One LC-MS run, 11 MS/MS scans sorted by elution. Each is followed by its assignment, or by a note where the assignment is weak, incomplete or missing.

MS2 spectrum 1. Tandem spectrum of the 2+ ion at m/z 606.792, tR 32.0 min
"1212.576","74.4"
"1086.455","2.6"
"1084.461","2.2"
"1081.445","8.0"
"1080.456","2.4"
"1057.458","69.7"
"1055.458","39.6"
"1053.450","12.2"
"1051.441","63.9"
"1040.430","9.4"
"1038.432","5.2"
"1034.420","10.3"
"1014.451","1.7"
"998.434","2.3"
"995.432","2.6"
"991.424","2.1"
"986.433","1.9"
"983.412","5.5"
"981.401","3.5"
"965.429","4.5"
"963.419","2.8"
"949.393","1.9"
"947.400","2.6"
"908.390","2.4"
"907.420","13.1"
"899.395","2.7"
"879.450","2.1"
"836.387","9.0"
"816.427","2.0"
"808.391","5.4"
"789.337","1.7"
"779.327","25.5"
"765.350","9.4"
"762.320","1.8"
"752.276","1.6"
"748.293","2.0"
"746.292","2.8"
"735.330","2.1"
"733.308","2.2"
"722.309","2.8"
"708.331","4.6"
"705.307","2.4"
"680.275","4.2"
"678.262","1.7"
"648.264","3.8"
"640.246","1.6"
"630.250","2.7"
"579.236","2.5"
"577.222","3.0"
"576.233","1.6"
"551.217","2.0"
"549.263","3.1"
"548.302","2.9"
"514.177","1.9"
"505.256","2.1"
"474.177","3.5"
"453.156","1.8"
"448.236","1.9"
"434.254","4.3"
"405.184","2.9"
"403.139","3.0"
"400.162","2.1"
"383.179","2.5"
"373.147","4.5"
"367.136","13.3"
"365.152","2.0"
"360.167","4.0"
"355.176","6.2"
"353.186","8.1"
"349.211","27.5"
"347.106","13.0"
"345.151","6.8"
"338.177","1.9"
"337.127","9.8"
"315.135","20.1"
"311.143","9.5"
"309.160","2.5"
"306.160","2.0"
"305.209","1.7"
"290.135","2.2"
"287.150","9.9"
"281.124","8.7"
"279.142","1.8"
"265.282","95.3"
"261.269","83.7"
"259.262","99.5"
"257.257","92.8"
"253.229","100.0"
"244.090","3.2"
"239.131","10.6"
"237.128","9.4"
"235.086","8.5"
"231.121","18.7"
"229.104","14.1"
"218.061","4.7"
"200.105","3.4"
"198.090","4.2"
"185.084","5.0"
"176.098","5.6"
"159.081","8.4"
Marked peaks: prec (1212.576), y8 (779.327), b7 (907.420), b5 (765.350), b6 (836.387), a6 (808.391), b4 (708.331), b1 (434.254), y3-NH3 (360.167), y6-NH3 (648.264), b3 (548.302), y7 (722.309), y5 (505.256), y2 (306.160), y4 (448.236)
Candidate: [+304.2071]-EGGC[+57.0215]GAAMR (prob. 90%)
Modified residues: a TMTpro tag on the N-terminus and carbamidomethylation on C4 | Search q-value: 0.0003 | Measured neutral mass: 1211.569 Da

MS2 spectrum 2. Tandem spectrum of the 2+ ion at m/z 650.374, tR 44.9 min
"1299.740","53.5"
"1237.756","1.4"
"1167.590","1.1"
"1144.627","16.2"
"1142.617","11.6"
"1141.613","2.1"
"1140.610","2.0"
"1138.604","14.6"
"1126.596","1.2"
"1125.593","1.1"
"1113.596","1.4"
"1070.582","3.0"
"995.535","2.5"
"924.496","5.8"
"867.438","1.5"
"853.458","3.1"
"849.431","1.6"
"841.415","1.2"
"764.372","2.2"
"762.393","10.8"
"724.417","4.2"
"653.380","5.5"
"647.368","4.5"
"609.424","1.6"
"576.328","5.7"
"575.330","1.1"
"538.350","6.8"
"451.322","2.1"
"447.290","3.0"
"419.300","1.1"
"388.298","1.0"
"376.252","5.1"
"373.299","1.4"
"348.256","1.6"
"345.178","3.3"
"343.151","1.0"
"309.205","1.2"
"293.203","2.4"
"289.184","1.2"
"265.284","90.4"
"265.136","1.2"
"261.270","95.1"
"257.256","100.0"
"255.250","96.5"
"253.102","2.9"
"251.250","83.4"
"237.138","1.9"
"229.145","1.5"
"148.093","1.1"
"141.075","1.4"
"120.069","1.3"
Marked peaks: prec (1299.740), b5 (762.393), y2 (538.350), y6 (924.496), b3 (576.328), y3 (653.380), b1 (376.252), b4 (647.368), y4 (724.417), y5 (853.458), b2 (447.290), y1 (451.322), b6 (849.431), a1 (348.256), a2 (419.300)
Candidate: [+304.2071]-AAEADSK[+304.2071] (prob. 90%)
Modified residues: a TMTpro tag on the N-terminus and a TMTpro tag on K7 | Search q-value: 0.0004 | Measured neutral mass: 1298.733 Da

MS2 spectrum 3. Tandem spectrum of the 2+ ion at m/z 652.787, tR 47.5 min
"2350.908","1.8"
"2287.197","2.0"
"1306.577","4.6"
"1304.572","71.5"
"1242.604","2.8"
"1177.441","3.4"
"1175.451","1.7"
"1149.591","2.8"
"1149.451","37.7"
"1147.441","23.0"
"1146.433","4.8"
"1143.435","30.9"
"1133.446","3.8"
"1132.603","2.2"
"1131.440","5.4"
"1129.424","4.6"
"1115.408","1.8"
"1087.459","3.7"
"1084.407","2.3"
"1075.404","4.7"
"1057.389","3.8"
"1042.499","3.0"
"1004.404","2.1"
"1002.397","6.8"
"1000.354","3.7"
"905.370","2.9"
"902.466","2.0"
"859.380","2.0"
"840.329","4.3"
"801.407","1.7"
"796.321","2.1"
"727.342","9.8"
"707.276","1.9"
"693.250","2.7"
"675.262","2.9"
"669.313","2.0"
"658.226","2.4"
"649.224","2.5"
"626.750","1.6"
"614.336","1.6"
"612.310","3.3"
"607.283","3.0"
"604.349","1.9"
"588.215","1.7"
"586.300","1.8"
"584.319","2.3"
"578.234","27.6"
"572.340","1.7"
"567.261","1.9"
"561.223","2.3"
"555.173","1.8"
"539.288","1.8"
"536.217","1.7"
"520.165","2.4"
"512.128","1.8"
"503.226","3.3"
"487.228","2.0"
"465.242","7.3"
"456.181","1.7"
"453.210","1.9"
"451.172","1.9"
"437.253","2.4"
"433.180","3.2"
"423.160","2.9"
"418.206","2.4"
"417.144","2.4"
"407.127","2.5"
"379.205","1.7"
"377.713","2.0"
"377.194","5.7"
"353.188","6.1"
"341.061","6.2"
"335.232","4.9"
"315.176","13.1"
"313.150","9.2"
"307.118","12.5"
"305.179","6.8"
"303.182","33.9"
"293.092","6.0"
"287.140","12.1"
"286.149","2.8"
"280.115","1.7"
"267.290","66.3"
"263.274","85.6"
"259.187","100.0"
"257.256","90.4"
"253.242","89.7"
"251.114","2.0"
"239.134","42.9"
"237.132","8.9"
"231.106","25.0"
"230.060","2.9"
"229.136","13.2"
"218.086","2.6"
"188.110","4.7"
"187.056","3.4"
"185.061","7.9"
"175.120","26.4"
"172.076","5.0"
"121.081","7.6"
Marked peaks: prec (1304.572), y2 (303.182), y4 (578.234), y1 (175.120), b3 (727.342), b1 (465.242), b5 (1002.397), y6 (840.329), b2 (612.310), y5-H2O (675.262), y2-NH3 (286.149), y5 (693.250), y3 (418.206), a1 (437.253), a2 (584.319)
Candidate: [+304.2071]-C[+57.0215]FDC[+57.0215]DQR (prob. 90%)
Modified residues: a TMTpro tag on the N-terminus, carbamidomethylation on C1 and carbamidomethylation on C4 | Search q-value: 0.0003 | Measured neutral mass: 1303.559 Da

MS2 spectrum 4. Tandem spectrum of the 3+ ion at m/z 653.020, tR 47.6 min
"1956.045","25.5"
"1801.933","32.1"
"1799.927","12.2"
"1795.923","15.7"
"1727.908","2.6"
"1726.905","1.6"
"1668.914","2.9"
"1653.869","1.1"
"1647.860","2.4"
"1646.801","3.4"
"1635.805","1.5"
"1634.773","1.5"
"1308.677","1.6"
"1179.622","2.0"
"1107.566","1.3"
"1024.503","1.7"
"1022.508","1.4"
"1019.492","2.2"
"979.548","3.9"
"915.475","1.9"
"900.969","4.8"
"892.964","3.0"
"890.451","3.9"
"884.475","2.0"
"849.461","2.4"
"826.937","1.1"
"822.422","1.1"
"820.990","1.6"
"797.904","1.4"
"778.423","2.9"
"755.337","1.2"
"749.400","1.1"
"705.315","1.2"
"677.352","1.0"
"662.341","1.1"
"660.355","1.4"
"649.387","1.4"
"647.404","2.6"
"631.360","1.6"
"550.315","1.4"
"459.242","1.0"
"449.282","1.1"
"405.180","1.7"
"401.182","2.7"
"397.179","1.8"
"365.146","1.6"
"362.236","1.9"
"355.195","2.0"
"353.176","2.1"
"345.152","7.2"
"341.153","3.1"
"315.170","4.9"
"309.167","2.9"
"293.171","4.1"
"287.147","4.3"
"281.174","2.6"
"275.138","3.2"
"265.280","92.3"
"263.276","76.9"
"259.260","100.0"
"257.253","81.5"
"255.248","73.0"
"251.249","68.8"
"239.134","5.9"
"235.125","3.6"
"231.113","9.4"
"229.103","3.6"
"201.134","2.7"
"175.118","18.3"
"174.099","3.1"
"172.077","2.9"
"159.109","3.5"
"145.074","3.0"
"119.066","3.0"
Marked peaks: y1 (175.118), y5 (979.548), b5 (778.423), y3-H2O (401.182), b6 (849.461), y7 (1179.622), b1 (362.236), y8 (1308.677), b4 (649.387), b3 (550.315)
Candidate: [+304.2071]-GSTVEAEQK[+304.2071]EDR (prob. 90%)
Modified residues: a TMTpro tag on the N-terminus and a TMTpro tag on K9 | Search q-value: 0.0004 | Measured neutral mass: 1956.038 Da

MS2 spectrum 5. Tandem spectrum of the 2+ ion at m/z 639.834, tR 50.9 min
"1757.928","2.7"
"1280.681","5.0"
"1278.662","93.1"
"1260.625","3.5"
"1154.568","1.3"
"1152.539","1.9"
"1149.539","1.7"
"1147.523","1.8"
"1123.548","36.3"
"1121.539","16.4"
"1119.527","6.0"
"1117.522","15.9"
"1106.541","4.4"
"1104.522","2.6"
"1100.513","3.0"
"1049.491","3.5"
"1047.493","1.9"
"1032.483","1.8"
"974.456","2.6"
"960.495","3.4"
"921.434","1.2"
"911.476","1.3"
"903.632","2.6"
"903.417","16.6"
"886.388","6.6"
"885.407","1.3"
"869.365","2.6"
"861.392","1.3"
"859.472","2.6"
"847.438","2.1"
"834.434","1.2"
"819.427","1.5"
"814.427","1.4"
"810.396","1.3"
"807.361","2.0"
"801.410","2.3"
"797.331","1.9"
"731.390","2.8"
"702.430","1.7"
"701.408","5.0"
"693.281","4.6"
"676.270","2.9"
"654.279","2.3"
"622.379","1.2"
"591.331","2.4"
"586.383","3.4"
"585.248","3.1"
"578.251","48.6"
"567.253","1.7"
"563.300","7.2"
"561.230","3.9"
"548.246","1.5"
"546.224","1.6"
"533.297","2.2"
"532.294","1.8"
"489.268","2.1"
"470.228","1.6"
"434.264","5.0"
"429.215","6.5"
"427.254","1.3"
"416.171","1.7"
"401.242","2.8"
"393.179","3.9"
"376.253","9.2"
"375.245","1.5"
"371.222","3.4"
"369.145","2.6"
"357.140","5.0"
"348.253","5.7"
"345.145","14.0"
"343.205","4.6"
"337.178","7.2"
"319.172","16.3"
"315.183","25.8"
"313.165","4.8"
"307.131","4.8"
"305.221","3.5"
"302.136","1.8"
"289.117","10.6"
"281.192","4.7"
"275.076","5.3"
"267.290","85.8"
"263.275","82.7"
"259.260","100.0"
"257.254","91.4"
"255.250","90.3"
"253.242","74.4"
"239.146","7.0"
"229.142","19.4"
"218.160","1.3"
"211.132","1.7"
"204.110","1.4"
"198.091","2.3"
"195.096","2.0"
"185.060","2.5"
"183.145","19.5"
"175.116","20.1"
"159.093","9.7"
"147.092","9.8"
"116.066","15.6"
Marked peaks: prec (1278.662), y6 (578.251), y1 (175.116), y9 (903.417), y3 (319.172), b1 (376.253), y9-NH3 (886.388), a1 (348.253), b4 (701.408), y7 (693.281), y6-NH3 (561.230), b3 (586.383), b7 (960.495), y9-H2O (885.407)
Candidate: [+304.2071]-APLDGSDSGR (prob. 90%)
Modified residues: a TMTpro tag on the N-terminus | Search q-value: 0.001 | Measured neutral mass: 1277.653 Da

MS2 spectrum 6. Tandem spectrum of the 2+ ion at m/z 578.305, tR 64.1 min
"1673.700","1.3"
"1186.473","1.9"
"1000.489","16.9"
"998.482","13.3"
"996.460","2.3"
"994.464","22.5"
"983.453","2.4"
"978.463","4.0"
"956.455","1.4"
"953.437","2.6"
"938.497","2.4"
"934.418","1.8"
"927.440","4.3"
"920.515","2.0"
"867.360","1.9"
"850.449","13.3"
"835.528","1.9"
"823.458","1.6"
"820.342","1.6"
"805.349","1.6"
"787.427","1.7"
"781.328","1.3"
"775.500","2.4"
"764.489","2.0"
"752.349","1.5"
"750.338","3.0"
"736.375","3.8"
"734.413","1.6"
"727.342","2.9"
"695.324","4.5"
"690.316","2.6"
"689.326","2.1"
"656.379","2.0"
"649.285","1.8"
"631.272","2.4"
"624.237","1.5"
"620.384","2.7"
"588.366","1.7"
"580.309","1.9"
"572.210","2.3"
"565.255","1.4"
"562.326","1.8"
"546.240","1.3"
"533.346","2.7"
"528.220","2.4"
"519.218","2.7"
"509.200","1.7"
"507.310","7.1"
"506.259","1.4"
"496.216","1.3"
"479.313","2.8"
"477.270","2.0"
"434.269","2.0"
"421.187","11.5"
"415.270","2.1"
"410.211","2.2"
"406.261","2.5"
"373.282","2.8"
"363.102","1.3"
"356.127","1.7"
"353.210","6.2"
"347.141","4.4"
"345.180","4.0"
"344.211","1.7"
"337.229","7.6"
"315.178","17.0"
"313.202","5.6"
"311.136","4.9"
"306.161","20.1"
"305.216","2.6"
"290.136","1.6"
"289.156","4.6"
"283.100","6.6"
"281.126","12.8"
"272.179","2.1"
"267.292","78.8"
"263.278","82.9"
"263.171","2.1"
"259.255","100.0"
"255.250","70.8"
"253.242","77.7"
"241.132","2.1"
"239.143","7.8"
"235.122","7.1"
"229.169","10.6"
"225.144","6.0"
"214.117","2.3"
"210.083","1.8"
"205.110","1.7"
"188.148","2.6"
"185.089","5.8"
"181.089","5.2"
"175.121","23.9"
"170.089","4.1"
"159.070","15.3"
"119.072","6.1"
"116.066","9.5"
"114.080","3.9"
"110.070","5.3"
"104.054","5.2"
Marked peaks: y1 (175.121), y2 (306.161), b5 (850.449), y3 (421.187), b2 (507.310), Imm-M (104.054), y6 (750.338), a2 (479.313), b3 (620.384), tag ion (305.216), b1 (406.261), y5 (649.285)
Candidate: [+304.2071]-TTLDDMR (prob. 90%)
Modified residues: a TMTpro tag on the N-terminus | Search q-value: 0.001 | Measured neutral mass: 1154.595 Da

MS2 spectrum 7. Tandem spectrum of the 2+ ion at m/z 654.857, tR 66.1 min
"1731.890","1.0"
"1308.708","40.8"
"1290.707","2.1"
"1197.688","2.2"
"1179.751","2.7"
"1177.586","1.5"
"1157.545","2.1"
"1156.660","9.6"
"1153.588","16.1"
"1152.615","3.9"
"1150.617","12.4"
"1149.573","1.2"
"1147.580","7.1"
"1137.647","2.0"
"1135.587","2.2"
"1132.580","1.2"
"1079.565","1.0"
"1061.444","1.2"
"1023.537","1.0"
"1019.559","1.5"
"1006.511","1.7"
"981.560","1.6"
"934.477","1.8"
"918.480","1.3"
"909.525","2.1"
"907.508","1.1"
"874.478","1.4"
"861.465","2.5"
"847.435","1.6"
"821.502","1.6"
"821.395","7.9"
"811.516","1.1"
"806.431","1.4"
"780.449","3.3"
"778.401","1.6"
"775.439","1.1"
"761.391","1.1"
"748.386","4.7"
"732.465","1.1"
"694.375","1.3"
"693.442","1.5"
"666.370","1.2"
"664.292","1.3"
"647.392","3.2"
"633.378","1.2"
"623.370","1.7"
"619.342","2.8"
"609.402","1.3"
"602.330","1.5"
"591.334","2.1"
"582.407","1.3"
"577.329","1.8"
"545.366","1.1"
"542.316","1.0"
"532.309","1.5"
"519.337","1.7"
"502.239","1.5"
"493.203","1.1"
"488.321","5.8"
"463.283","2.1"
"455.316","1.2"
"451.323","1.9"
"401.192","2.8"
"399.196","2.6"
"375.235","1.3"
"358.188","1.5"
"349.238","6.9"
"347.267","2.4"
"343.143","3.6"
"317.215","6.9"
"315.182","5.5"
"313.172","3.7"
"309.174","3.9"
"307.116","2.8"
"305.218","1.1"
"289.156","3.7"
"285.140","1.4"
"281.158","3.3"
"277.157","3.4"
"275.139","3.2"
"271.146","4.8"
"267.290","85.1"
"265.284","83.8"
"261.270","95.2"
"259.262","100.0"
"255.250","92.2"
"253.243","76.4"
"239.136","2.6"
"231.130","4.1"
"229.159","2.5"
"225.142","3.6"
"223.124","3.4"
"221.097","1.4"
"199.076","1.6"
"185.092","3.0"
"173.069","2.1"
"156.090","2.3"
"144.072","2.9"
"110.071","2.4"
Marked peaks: prec (1308.708), b5 (821.395), y4 (488.321), b2 (463.283), b3 (577.329), b6 (934.477), y6-NH3++ (358.188), y3 (375.235)
Candidate: [+304.2071]-TGNEDILSR (prob. 90%)
Modified residues: a TMTpro tag on the N-terminus | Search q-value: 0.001 | Measured neutral mass: 1307.699 Da

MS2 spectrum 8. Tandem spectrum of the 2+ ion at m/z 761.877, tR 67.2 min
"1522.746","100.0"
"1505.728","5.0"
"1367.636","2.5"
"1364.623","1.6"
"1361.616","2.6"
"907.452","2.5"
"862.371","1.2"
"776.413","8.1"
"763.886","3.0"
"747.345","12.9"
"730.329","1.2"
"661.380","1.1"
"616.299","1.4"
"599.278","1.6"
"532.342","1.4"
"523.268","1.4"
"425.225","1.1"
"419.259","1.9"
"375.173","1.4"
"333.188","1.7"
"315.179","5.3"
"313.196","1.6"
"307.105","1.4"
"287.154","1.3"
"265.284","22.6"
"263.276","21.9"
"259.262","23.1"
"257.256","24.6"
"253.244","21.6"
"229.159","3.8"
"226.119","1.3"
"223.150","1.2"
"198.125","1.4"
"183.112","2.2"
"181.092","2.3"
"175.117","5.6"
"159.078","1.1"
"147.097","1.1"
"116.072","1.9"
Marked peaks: prec (1522.746), y6 (747.345), b4 (776.413), y1 (175.117), b5 (907.452), b1 (419.259), y5-NH3 (599.278), y5 (616.299), b2 (532.342), y6-NH3 (730.329), y7 (862.371), b3 (661.380)
Candidate: [+304.2071]-NIEDMPQESR (prob. 90%)
Modified residues: a TMTpro tag on the N-terminus | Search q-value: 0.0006 | Measured neutral mass: 1521.739 Da

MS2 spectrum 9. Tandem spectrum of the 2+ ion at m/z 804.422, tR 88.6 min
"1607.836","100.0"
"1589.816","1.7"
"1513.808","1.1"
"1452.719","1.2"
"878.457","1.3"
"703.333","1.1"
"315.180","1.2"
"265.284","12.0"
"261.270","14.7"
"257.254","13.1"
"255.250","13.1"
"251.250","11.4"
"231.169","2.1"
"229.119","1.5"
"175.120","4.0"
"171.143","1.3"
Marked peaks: prec (1607.836), y1 (175.120)
Candidate: [+304.2071]-EEC[+57.0215]NVVEVVAR (prob. 60%); something unlisted (prob. 40%)
Measured neutral mass: 1606.829 Da

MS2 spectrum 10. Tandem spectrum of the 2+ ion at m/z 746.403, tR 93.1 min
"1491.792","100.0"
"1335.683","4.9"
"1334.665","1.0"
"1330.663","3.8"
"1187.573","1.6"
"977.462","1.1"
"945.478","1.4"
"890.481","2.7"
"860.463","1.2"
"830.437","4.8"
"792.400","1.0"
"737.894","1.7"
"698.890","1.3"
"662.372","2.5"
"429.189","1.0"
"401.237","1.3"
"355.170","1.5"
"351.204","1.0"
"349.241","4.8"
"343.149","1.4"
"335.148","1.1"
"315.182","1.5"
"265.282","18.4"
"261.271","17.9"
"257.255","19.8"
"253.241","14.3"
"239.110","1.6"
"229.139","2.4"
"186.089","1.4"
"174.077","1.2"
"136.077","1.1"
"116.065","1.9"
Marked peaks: y7 (830.437), b5 (890.481), b3 (662.372), prec-NH3++ (737.894), y8 (945.478), y6++ (351.204)
Candidate: [+304.2071]-EIDEVIGQER (prob. 90%)
Modified residues: a TMTpro tag on the N-terminus | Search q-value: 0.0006 | Measured neutral mass: 1490.791 Da

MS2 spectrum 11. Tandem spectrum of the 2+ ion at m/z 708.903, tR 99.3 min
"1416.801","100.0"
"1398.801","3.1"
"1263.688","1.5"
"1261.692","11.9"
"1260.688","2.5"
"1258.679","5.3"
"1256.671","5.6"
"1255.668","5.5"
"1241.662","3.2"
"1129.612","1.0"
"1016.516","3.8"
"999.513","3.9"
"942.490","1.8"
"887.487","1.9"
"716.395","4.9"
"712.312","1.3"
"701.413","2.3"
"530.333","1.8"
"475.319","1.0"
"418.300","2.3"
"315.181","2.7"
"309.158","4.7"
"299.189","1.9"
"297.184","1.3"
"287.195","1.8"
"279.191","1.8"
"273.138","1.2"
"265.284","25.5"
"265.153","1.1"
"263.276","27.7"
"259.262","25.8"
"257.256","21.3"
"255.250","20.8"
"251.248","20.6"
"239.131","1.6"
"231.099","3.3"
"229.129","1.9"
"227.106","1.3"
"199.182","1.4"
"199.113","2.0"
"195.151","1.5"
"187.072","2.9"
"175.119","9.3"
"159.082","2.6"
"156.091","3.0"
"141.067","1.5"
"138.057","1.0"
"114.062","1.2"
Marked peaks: prec (1416.801), y1 (175.119), y6 (716.395), y9 (999.513), b7 (1016.516), b1 (418.300), b4 (701.413), b6 (887.487), y8 (942.490), y4 (530.333), b2 (475.319), b8 (1129.612)
Candidate: [+304.2071]-LGPEGEELIR (prob. 90%)
Modified residues: a TMTpro tag on the N-terminus | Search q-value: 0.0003 | Measured neutral mass: 1415.791 Da

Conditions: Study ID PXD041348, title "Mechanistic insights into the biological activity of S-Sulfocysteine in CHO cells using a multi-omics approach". The sample comes from Cricetulus griseus. Cleaved with trypsin. The mass spectrometer was timsTOF Pro.